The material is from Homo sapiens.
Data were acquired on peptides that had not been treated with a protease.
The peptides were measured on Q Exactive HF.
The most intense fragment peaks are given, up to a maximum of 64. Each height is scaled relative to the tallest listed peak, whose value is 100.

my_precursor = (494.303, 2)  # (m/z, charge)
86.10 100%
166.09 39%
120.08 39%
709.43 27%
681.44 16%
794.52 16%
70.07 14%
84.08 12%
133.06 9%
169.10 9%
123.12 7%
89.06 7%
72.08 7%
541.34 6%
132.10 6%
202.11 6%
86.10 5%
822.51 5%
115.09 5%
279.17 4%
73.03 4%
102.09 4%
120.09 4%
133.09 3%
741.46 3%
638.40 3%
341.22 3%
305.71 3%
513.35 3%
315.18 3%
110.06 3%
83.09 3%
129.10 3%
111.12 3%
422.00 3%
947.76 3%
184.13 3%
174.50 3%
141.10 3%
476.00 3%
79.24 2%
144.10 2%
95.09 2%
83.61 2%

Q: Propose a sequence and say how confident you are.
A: GTRLLPALF
Confidence: confident

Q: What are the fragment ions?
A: y1 (166.09), y2 (279.17), b3 (315.18), b5 (541.34), b6 (638.40), b7 (709.43), a5 (513.35), a7 (681.44), internal PA-CO (141.10), internal PA (169.10), Imm-P (70.07), Imm-L/I (86.10), Imm-F (120.08)

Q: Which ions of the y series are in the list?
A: y1 and y2.

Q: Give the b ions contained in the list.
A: b3, b5, b6 and b7.